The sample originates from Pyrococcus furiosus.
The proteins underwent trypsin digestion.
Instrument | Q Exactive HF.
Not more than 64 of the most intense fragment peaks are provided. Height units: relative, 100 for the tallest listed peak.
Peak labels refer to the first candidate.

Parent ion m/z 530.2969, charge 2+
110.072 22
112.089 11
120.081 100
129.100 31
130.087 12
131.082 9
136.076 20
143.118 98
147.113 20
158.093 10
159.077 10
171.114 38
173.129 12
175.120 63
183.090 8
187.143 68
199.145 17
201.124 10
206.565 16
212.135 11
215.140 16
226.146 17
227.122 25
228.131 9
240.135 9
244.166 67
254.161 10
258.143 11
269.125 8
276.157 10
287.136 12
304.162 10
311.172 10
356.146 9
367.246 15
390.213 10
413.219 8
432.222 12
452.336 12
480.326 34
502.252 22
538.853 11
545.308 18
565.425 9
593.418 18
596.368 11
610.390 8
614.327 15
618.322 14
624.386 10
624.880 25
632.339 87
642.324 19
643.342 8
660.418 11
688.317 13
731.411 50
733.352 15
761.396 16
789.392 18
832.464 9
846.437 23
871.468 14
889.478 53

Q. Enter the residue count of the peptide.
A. 10 amino acid residues.

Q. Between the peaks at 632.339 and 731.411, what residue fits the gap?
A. The peaks are 99.072 apart, matching valine (V) with residue mass 99.068.

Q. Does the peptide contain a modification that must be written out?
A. No, there is none to report.

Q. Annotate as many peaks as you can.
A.
- y1, 175.120
- y2, 304.162
- y3, 432.222
- y4, 545.308
- y5, 632.339
- y6, 731.411
- y7, 832.464
- y8, 889.478
- b2, 171.114
- y1-NH3, 158.093
- y2-NH3, 287.136
- y5-H2O, 614.327
- y8-H2O, 871.468
- b4-H2O, 311.172
- a2, 143.118
- imm R-NH3, 112.089

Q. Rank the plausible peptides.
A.
  GLGTVSLQER | secure, 99%

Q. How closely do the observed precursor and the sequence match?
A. The calculated m/z equals 530.2933; accordingly, the error equals +6.8 ppm.

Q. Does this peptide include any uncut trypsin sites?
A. No missed cleavages.

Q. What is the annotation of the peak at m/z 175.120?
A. It is y1 at m/z 175.120: the last residue (R), charge 1+.